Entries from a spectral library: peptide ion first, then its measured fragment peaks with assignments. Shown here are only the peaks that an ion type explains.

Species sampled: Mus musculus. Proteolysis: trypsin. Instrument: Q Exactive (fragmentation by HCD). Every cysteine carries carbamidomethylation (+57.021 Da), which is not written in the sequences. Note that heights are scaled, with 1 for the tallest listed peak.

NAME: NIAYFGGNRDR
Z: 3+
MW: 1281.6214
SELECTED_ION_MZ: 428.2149
| m/e | RA | annotation |
| :-: | :-: | :-: |
| 112.087 | 0.021 | imm R-NH3 |
| 120.081 | 0.150 | imm F |
| 136.076 | 0.186 | imm Y |
| 175.120 | 0.158 | y1 |
| 200.140 | 0.525 | a2 |
| 207.113 | 0.131 | internal AY-CO |
| 228.135 | 0.084 | b2 |
| 235.108 | 0.051 | internal AY |
| 337.671 | 0.129 | y6 2+ |
| 402.693 | 0.035 | y7-NH3 2+ |
| 411.206 | 0.201 | y7 2+ |
| 492.738 | 0.222 | y8 2+ |
| 519.253 | 0.025 | y9-H2O 2+ |
| 519.747 | 0.027 | y9-NH3 2+ |
| 528.256 | 1.000 | y9 2+ |
| 584.799 | 0.031 | y10 2+ |
| 657.309 | 0.088 | y6-NH3 |
| 674.338 | 0.017 | y6 |
| 804.377 | 0.067 | y7-NH3 |
ID confidence: near certain, 99%

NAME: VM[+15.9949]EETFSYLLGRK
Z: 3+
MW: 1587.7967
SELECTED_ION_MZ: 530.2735
| m/e | RA | annotation |
| :-: | :-: | :-: |
| 120.081 | 1.000 | imm F |
| 129.103 | 0.261 | y1-H2O |
| 130.086 | 0.111 | y1-NH3 |
| 136.076 | 0.764 | imm Y |
| 147.113 | 0.172 | y1 |
| 183.113 | 0.124 | b2-CH4SO |
| 231.097 | 0.072 | internal ET |
| 247.111 | 0.207 | b2 |
| 277.086 | 0.097 | internal M[+15.9949]E |
| 293.706 | 0.096 | y5 2+ |
| 360.236 | 0.455 | y3 |
| 406.127 | 0.096 | internal M[+15.9949]EE |
| 418.752 | 0.082 | y7 2+ |
| 473.320 | 0.759 | y4 |
| 508.940 | 0.159 | parent-CH4SO 3+ |
| 542.814 | 0.124 | y9 2+ |
| 586.405 | 0.521 | y5 |
| 598.330 | 0.071 | y10-H2O 2+ |
| 607.334 | 0.144 | y10 2+ |
| 662.849 | 0.182 | y11-H2O 2+ |
| 671.854 | 0.437 | y11 2+ |
| 713.373 | 0.219 | y12-CH4SO 2+ |
| 745.371 | 0.266 | y12 2+ |
| 749.469 | 0.286 | y6 |
| 836.500 | 0.315 | y7 |
| 983.569 | 0.141 | y8 |
| 1084.618 | 0.145 | y9 |
ID confidence: near certain, 99%

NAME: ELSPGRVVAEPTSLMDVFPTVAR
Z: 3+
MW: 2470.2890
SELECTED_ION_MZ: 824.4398
| m/e | RA | annotation |
| :-: | :-: | :-: |
| 171.113 | 0.100 | internal VA |
| 201.124 | 0.101 | internal LS |
| 215.139 | 0.205 | a2 |
| 543.326 | 0.843 | y5 |
| 645.290 | 0.175 | internal PTSLMD |
| 653.344 | 0.186 | b13-H2O 2+ |
| 690.395 | 1.000 | y6 |
| 709.888 | 0.155 | b14-H2O 2+ |
| 789.466 | 0.437 | y7 |
| 838.472 | 0.093 | b8 |
| 904.491 | 0.873 | y8 |
| 907.957 | 0.097 | y17-NH3 2+ |
| 908.456 | 0.122 | y17-NH3 2+ isotope |
| 909.520 | 0.208 | b9 |
| 1020.553 | 0.195 | b10-H2O |
| 1035.531 | 0.793 | y9 |
| 1038.557 | 0.814 | b10 |
| 1071.571 | 0.116 | y20 2+ |
| 1148.613 | 0.151 | y10 |
| 1235.636 | 0.141 | y11 |
| 1236.658 | 0.126 | b12 |
| 1305.680 | 0.141 | b13-H2O |
| 1323.681 | 0.117 | b13 |
| 1436.770 | 0.114 | b14 |
ID confidence: near certain, 99%